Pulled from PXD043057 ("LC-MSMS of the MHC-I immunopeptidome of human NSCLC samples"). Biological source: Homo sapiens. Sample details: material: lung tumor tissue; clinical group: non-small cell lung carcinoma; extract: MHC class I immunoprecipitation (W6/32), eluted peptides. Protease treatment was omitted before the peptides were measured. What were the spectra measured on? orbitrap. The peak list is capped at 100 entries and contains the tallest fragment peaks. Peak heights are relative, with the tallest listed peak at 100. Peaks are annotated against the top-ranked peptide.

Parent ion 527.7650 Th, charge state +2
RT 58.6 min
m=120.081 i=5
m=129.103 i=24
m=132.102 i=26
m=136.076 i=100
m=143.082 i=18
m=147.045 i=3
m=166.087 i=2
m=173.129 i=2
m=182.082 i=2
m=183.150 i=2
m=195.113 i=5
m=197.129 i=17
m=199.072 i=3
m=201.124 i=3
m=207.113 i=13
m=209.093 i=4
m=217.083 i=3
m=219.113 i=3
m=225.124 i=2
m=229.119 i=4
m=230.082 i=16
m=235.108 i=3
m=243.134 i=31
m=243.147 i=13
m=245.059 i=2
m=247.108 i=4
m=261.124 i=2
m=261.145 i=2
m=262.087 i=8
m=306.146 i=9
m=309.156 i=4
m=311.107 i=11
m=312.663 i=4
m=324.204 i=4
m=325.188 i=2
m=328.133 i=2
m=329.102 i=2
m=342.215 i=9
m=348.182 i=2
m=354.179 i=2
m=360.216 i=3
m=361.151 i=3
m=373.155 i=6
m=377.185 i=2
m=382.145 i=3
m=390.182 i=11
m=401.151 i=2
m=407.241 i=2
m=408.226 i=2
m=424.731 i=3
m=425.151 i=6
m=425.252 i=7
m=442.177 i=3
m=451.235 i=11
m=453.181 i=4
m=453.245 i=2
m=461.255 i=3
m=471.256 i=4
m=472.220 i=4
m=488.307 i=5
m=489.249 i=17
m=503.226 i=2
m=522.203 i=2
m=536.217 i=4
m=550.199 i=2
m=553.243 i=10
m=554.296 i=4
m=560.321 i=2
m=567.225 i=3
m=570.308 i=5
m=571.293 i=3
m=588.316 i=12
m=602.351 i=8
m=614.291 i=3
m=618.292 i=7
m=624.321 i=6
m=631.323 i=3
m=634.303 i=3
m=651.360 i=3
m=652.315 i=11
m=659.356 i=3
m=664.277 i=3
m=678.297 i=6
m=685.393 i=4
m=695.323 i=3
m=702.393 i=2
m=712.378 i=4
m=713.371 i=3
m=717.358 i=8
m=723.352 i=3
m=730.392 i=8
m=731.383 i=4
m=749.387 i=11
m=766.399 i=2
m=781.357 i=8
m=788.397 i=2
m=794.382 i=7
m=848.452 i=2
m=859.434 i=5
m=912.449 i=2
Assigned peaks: 132.102 [y1] | 261.145 [y2] | 360.216 [y3] | 488.307 [y4] | 602.351 [y5] | 749.387 [y6] | 912.449 [y7] | 143.082 [b2] | 306.146 [b3] | 453.181 [b4] | 567.225 [b5] | 695.323 [b6] | 794.382 [b7] | 243.134 [y2-H2O] | 685.393 [y6-CH4SO] | 731.383 [y6-H2O] | 848.452 [y7-CH4SO] | 503.226 [b5-CH4SO] | 550.199 [b5-NH3] | 631.323 [b6-CH4SO] | 678.297 [b6-NH3] | 730.392 [b7-CH4SO] | 859.434 [b8-CH4SO] | 342.215 [internal-NKV] | 382.145 [internal-AYM[Oxidation]] | 390.182 [internal-M[Oxidation]NK] | 425.151 [internal-YM[Oxidation]N] | 471.256 [internal-NKVE] | 489.249 [internal-M[Oxidation]NKV] | 553.243 [internal-YM[Oxidation]NK] | 136.076 [imm Y]
ID: AAYM[Oxidation]NKVEL
Confidence: 99%
Lower-ranked matches: none
Formula: C46H75N11O15S; Monoisotopic mass: 1053.5165 Da; Cleavages seen: 7 of 8; Precursor neutral mass: 1053.515 Da; Order not fixed by the main ion series: none